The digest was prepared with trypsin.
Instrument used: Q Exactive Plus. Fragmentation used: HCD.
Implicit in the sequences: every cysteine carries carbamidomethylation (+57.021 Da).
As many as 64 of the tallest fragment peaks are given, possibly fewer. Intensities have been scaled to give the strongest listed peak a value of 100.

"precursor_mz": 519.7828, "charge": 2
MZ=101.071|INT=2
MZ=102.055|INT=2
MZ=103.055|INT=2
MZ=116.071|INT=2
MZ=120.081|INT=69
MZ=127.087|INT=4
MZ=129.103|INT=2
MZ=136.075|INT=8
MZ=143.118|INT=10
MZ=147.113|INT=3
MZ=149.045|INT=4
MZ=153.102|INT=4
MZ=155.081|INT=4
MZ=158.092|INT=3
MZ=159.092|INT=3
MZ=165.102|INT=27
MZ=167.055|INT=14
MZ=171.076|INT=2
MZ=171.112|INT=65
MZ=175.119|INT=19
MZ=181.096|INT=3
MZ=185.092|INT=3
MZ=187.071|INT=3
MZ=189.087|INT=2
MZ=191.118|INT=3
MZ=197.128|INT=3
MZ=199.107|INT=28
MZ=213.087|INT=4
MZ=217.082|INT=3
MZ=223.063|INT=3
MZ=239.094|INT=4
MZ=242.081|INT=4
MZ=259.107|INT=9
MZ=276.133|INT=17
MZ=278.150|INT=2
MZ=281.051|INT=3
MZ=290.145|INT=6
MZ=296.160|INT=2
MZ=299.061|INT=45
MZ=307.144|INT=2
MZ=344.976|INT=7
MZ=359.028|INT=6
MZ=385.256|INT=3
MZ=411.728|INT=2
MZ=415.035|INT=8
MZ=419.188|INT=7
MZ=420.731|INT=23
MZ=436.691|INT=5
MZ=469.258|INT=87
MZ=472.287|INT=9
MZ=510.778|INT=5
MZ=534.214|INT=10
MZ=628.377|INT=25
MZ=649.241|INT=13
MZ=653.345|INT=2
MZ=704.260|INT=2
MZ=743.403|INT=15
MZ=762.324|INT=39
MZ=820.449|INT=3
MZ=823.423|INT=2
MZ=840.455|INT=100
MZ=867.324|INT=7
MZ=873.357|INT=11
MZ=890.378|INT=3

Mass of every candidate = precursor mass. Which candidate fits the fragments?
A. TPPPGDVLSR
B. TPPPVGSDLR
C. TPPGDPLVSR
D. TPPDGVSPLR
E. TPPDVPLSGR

D, that is, TPPDGVSPLR. Count the b and y ions that match: 7 for A, 7 for B, 7 for C, 10 for D and 8 for E.

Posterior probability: 99%
Matched peaks:
y1-NH3 158.092
a2 171.112
y1 175.119
b2-H2O 181.096
int. SP 185.092
b2 199.107
int. PD 213.087
b3-H2O 278.150
b3 296.160
y3 385.256
y8-H2O++ 411.728
y8++ 420.731
y9++ 469.258
y4 472.287
precursor-H2O++ 510.778
y6 628.377
y7 743.403
y8-NH3 823.423
y8 840.455